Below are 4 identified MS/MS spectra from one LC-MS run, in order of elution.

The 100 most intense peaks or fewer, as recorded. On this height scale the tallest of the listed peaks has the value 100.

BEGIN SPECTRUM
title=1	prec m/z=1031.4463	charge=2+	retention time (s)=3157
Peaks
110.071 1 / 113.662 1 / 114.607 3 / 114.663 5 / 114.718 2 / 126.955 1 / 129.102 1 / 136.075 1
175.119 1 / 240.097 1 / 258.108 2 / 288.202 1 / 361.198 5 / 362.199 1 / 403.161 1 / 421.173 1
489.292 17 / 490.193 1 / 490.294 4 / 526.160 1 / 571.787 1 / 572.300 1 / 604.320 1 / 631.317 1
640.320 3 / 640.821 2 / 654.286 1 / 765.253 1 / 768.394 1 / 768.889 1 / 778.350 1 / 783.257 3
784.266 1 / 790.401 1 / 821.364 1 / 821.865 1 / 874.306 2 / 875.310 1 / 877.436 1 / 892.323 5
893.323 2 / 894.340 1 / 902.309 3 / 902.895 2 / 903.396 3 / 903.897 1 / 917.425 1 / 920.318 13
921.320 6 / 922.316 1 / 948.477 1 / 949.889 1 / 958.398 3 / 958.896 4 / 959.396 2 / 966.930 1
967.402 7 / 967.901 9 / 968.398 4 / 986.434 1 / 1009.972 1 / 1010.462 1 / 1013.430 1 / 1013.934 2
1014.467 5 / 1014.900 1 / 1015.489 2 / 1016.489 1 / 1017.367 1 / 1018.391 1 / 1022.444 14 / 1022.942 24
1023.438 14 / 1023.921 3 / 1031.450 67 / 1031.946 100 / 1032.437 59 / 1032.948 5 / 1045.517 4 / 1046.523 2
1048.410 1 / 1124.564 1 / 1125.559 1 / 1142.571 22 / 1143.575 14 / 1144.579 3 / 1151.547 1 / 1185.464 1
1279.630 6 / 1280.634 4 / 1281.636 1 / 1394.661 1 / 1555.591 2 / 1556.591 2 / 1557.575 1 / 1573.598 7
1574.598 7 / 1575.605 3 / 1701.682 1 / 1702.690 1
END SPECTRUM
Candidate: EQYSC(cam)DHPPASWDWRK [near certain, 99%]
Mods: carbamidomethylation on C5
Explained intensity: 75%
Residues the ladder does not order: S4-C5, W14-R15
Assigned peaks:
m/z 489.292: y(3) +WRK
m/z 604.320: y(4) +D
m/z 790.401: y(5) +W
m/z 877.436: y(6) +S
m/z 948.477: y(7) +A
m/z 1045.517: y(8) +P
m/z 1142.571: y(9) +P
m/z 571.787: y(9)^2
m/z 1279.630: y(10) +H
m/z 640.320: y(10)^2
m/z 1394.661: y(11) +D
m/z 821.364: y(13)^2 +SC(cam)
m/z 902.895: y(14)^2 +Y
m/z 966.930: y(15)^2 +Q
m/z 258.108: b(2) +EQ
m/z 421.173: b(3) +Y
m/z 783.257: b(6) +SC(cam)D
m/z 920.318: b(7) +H
m/z 1017.367: b(8) +P
m/z 1185.464: b(10) +PA
m/z 1573.598: b(13) +SWD
m/z 958.398: b(15)^2 +WR
m/z 129.102: y(1)-H2O
m/z 1124.564: y(9)-H2O
m/z 1125.559: y(9)-NH3
m/z 631.317: y(10)-H2O^2
m/z 240.097: b(2)-H2O
m/z 403.161: b(3)-H2O
m/z 490.193: b(4)-H2O
m/z 765.253: b(6)-H2O
m/z 902.309: b(7)-H2O
m/z 1555.591: b(13)-H2O
m/z 949.889: b(15)-NH3^2
m/z 892.323: a(7)
m/z 1022.444: precursor-H2O^2
m/z 1022.942: precursor-NH3^2
m/z 1031.450: precursor^2
m/z 526.160: internal-YSC(cam)D
m/z 654.286: internal-PPASWD
m/z 110.071: immonium H
m/z 136.075: immonium Y
m/z 490.294: y(3) 13C
m/z 640.821: y(10)^2 13C
m/z 784.266: b(6) 13C
m/z 821.865: y(13)^2 13C
m/z 893.323: a(7) 13C
m/z 903.396: y(14)^2 13C
m/z 903.897: y(14)^2 13C2
m/z 921.320: b(7) 13C
m/z 922.316: b(7) 13C2
m/z 958.896: b(15)^2 13C
m/z 959.396: b(15)^2 13C2
m/z 1023.438: precursor-NH3^2 13C
m/z 1031.946: precursor^2 13C
m/z 1046.523: y(8) 13C
m/z 1143.575: y(9) 13C
m/z 1144.579: y(9) 13C2
m/z 1280.634: y(10) 13C
m/z 1281.636: y(10) 13C2
m/z 1556.591: b(13)-H2O 13C
m/z 1574.598: b(13) 13C
m/z 1575.605: b(13) 13C2

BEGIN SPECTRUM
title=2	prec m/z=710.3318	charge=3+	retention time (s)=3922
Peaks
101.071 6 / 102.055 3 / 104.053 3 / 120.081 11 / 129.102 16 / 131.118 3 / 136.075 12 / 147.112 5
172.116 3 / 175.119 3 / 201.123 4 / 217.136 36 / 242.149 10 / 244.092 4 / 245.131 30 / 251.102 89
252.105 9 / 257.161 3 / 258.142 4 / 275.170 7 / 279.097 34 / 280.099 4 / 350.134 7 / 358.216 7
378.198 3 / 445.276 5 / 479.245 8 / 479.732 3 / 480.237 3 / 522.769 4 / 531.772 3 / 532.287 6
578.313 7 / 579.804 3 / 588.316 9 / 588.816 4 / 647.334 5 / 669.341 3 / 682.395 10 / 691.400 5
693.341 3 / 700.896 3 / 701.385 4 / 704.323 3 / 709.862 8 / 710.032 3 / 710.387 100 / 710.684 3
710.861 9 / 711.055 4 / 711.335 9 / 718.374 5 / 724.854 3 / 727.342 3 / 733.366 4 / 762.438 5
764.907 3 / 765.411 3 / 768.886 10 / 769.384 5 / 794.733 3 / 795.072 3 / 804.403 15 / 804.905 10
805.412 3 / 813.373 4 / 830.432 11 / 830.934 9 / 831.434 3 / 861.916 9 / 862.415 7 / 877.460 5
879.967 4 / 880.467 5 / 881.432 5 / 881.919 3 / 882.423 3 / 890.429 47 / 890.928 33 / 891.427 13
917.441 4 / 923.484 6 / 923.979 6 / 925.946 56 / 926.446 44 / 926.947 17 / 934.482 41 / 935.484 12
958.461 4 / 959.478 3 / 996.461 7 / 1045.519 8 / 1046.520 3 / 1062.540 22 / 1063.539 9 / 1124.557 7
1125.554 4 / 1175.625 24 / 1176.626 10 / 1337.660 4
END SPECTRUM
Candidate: DYAGDAAQNVKDYASDAVQK [near certain, 99%]
Mods: none
Explained intensity: 50%
Residues the ladder does not order: D1-Y2, N9-V10, S15-D16, A17-V18
Assigned peaks:
m/z 147.112: y(1) +K
m/z 275.170: y(2) +Q
m/z 445.276: y(4) +AV
m/z 647.334: y(6) +SD
m/z 718.374: y(7) +A
m/z 881.432: y(8) +Y
m/z 996.461: y(9) +D
m/z 1124.557: y(10) +K
m/z 1337.660: y(12) +NV
m/z 669.341: y(12)^2
m/z 733.366: y(13)^2 +Q
m/z 768.886: y(14)^2 +A
m/z 804.403: y(15)^2 +A
m/z 861.916: y(16)^2 +D
m/z 890.429: y(17)^2 +G
m/z 925.946: y(18)^2 +A
m/z 279.097: b(2) +DY
m/z 350.134: b(3) +A
m/z 129.102: y(1)-H2O
m/z 257.161: y(2)-H2O
m/z 258.142: y(2)-NH3
m/z 724.854: y(13)-NH3^2
m/z 881.919: y(17)-NH3^2
m/z 917.441: y(18)-NH3^2
m/z 251.102: a(2)
m/z 704.323: precursor-H2O^3
m/z 244.092: internal-AGD
m/z 101.071: immonium Q
m/z 136.075: immonium Y
m/z 252.105: a(2) 13C
m/z 280.099: b(2) 13C
m/z 769.384: y(14)^2 13C
m/z 804.905: y(15)^2 13C
m/z 805.412: y(15)^2 13C2
m/z 862.415: y(16)^2 13C
m/z 882.423: y(17)-NH3^2 13C
m/z 890.928: y(17)^2 13C
m/z 891.427: y(17)^2 13C2
m/z 926.446: y(18)^2 13C
m/z 926.947: y(18)^2 13C2
m/z 1125.554: y(10) 13C

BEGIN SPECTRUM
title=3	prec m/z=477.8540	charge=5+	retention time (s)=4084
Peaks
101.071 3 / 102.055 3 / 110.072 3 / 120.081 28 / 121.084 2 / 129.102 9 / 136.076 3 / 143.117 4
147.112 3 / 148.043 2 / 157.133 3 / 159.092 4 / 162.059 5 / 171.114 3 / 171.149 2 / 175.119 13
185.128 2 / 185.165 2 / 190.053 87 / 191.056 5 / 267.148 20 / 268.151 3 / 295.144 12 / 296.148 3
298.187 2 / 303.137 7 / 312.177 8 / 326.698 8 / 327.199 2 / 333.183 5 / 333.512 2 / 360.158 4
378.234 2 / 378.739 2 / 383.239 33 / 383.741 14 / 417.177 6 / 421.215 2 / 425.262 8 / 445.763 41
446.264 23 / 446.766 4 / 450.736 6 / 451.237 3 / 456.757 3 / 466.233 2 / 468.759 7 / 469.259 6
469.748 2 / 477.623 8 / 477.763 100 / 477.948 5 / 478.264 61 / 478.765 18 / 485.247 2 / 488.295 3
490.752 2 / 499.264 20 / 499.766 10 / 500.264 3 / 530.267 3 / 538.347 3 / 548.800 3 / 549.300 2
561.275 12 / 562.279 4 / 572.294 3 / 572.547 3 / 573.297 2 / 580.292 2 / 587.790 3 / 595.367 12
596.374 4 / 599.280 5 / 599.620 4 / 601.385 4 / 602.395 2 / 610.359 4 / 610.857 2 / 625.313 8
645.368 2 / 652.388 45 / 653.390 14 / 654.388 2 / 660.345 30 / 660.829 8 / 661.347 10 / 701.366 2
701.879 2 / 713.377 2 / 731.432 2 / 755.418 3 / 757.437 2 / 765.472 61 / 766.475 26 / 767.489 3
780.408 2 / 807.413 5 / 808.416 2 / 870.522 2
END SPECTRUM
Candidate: QVKNNNPFSFLVPPQESQRR [very likely, 90%]
Mods: none
Explained intensity: 11%
Residues the ladder does not order: Q1-L11, P14-R19
Assigned peaks:
m/z 175.119: y(1) +R
m/z 450.736: y(7)^2
m/z 499.264: y(8)^2 +P
m/z 333.183: y(8)^3
m/z 548.800: y(9)^2 +V
m/z 490.752: y(8)-NH3^2
m/z 713.377: y(12)-H2O^2
m/z 580.292: b(10)-NH3^2
m/z 101.071: a(1)
m/z 102.055: immonium E
m/z 120.081: immonium F
m/z 121.084: immonium F 13C
m/z 451.237: y(7)^2 13C
m/z 499.766: y(8)^2 13C
m/z 500.264: y(8)^2 13C2
m/z 549.300: y(9)^2 13C

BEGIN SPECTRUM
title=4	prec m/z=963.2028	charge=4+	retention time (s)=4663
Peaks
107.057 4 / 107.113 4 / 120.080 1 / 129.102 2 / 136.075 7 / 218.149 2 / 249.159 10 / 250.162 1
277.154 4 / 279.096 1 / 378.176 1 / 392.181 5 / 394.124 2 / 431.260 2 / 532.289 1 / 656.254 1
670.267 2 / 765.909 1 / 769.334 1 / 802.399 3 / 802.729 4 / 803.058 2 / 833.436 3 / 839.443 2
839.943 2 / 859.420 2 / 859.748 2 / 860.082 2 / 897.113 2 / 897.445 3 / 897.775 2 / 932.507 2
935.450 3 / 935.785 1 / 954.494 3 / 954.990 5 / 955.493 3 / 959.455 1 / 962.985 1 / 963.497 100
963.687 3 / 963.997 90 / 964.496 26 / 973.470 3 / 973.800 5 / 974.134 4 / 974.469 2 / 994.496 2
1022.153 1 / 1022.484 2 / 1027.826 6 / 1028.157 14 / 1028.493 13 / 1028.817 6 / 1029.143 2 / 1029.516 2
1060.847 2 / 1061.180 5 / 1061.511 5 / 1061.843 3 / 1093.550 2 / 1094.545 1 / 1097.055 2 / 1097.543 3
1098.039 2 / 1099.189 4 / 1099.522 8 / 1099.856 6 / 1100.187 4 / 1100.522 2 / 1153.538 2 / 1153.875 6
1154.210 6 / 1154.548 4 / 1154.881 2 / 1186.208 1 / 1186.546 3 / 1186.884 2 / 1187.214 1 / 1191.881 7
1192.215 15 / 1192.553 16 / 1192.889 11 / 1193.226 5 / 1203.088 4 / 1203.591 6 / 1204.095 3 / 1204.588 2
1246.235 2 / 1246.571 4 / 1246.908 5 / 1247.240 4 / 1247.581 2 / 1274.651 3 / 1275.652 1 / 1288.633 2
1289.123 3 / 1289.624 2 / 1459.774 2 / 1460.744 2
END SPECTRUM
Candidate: IYDYDVYNDLGNPDHGENFARPILGGSSTHPYPR [very likely, 90%]
Mods: none
Explained intensity: 44%
Residues the ladder does not order: G11-N12, P13-D14, H15-H30, P31-R34
Assigned peaks:
m/z 532.289: y(4)
m/z 1097.055: y(20)^2
m/z 1203.088: y(22)^2 +PD
m/z 802.399: y(22)^3
m/z 1288.633: y(24)^2 +GN
m/z 859.420: y(24)^3
m/z 897.113: y(25)^3 +L
m/z 935.450: y(26)^3 +D
m/z 973.470: y(27)^3 +N
m/z 1027.826: y(28)^3 +Y
m/z 1060.847: y(29)^3 +V
m/z 1099.189: y(30)^3 +D
m/z 1153.538: y(31)^3 +Y
m/z 1191.881: y(32)^3 +D
m/z 1246.235: y(33)^3 +Y
m/z 277.154: b(2) +IY
m/z 392.181: b(3) +D
m/z 670.267: b(5) +YD
m/z 769.334: b(6) +V
m/z 249.159: a(2)
m/z 279.096: internal-YD
m/z 394.124: internal-DYD
m/z 120.080: immonium F
m/z 136.075: immonium Y
m/z 250.162: a(2) 13C
m/z 802.729: y(22)^3 13C
m/z 803.058: y(22)^3 13C2
m/z 859.748: y(24)^3 13C
m/z 860.082: y(24)^3 13C2
m/z 897.445: y(25)^3 13C
m/z 897.775: y(25)^3 13C2
m/z 935.785: y(26)^3 13C
m/z 973.800: y(27)^3 13C
m/z 974.134: y(27)^3 13C2
m/z 974.469: y(27)^3 13C3
m/z 1028.157: y(28)^3 13C
m/z 1028.493: y(28)^3 13C2
m/z 1061.180: y(29)^3 13C
m/z 1061.511: y(29)^3 13C2
m/z 1061.843: y(29)^3 13C3
m/z 1099.522: y(30)^3 13C
m/z 1099.856: y(30)^3 13C2
m/z 1100.187: y(30)^3 13C3
m/z 1153.875: y(31)^3 13C
m/z 1154.210: y(31)^3 13C2
m/z 1154.548: y(31)^3 13C3
m/z 1192.215: y(32)^3 13C
m/z 1192.553: y(32)^3 13C2
m/z 1192.889: y(32)^3 13C3
m/z 1203.591: y(22)^2 13C
m/z 1204.095: y(22)^2 13C2
m/z 1204.588: y(22)^2 13C3
m/z 1246.571: y(33)^3 13C
m/z 1246.908: y(33)^3 13C2
m/z 1247.240: y(33)^3 13C3
Probably mixed in: FTFAGKDNIVSSLDNVAK/2 at m/z 963.51, with y(2) 218.149, y(4) 431.260, y(8) 833.436, y(9) 932.507, b(9) 994.496, y(12) 1274.651, y(14) 1459.774

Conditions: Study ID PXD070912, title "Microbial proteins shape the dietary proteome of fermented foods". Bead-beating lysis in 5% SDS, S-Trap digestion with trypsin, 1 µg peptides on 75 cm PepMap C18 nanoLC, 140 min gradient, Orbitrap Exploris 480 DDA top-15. Recorded for this sample: material: tempeh; extract: SDS lysate, S-Trap tryptic peptides. Enzyme: trypsin. The measurements used Orbitrap Exploris 480 as the mass spectrometer and HCD for fragmentation.